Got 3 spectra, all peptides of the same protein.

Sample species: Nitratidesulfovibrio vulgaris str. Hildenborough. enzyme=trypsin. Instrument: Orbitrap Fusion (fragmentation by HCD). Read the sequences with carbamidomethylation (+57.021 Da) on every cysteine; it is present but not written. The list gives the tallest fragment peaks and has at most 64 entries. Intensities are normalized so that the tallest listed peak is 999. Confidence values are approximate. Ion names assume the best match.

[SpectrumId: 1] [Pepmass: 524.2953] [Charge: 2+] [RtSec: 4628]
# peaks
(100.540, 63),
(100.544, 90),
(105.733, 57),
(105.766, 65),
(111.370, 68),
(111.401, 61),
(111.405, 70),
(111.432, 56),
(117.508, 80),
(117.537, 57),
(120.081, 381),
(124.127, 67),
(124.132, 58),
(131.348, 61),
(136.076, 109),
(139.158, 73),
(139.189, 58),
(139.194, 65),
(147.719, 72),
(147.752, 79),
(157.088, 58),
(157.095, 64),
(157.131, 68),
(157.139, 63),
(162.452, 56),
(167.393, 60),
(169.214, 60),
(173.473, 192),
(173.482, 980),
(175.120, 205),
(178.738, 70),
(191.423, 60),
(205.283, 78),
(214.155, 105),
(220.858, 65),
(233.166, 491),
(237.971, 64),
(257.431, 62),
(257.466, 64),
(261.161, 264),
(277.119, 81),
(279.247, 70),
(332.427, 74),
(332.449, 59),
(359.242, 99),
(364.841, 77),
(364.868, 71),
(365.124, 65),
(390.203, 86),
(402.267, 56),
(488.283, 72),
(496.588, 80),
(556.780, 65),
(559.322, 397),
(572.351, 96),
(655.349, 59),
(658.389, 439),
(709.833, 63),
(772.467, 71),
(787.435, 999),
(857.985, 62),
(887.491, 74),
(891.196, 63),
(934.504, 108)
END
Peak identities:
- 175.120: y(1) +R
- 359.242: y(3) +AL
- 488.283: y(4) +E
- 559.322: y(5) +A
- 658.389: y(6) +V
- 787.435: y(7) +E
- 934.504: y(8) +F
- 261.161: b(2) +LF
- 390.203: b(3) +E
- 233.166: a(2)
- 277.119: int FE
- 120.081: imm F
Putative peptide: LFEVAEALR [very high]

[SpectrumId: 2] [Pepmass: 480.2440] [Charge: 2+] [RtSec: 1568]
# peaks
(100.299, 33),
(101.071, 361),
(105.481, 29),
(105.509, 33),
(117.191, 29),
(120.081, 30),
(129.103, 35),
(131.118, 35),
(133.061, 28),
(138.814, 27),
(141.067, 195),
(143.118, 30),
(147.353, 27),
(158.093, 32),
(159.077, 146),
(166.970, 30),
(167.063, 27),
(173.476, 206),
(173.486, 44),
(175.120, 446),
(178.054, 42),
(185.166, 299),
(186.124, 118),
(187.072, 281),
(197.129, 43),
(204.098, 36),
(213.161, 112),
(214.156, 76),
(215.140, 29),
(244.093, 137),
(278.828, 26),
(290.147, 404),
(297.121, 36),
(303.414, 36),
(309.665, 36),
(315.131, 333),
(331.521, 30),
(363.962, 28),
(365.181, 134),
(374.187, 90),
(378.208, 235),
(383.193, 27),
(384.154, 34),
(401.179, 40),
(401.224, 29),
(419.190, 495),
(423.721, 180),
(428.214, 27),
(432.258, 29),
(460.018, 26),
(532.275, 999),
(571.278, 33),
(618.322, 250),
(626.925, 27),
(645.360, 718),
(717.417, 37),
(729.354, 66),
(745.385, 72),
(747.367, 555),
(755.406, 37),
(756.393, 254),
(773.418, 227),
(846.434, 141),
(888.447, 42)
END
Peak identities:
- 175.120: y(1) +R
- 290.147: y(2) +D
- 419.190: y(3) +E
- 532.275: y(4) +L
- 645.360: y(5) +L
- 773.418: y(6) +Q
- 888.447: y(7) +D
- 187.072: b(2) +AD
- 315.131: b(3) +Q
- 428.214: b(4) +L
- 158.093: y(1)-NH3
- 401.179: y(3)-H2O
- 755.406: y(6)-H2O
- 756.393: y(6)-NH3
- 378.208: y(6)-H2O^2
- 297.121: b(3)-H2O
- 159.077: a(2)
- 244.093: int DQ
- 101.071: imm Q
Putative peptide: ADQLLEDR [very high]

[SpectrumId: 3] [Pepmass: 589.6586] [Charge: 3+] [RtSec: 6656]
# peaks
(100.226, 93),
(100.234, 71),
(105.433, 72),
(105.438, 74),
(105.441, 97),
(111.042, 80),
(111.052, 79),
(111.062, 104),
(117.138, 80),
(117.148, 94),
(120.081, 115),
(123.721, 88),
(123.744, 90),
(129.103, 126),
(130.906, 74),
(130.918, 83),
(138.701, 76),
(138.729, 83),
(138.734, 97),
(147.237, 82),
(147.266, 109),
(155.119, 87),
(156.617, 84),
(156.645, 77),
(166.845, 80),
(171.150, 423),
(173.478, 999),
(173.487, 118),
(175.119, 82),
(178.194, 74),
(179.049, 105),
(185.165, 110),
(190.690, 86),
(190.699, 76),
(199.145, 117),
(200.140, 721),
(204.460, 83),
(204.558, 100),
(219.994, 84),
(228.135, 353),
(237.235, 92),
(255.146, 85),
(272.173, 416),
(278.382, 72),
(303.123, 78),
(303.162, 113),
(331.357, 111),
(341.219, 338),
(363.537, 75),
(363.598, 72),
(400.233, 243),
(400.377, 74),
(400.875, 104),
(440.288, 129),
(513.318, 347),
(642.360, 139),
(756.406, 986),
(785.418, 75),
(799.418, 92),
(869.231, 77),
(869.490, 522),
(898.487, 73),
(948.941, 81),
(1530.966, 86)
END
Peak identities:
- 175.119: y(1) +R
- 272.173: y(2) +P
- 400.233: y(3) +Q
- 513.318: y(4) +L
- 642.360: y(5) +E
- 756.406: y(6) +N
- 869.490: y(7) +L
- 228.135: b(2) +NI
- 341.219: b(3) +L
- 440.288: b(4) +V
- 799.418: b(8)
- 898.487: b(9) +V
- 255.146: y(2)-NH3
- 200.140: a(2)
Putative peptide: NILVMGGNVLNELQPR [very high]

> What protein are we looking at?
Conserved domain protein (DVU_0907, Q72DM2).

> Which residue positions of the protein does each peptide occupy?
NILVMGGNVLNELQPR (176-191), ADQLLEDR (192-199), LFEVAEALR (200-208).

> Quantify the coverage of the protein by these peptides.
Residue count: 33 covered of 979 total (3%).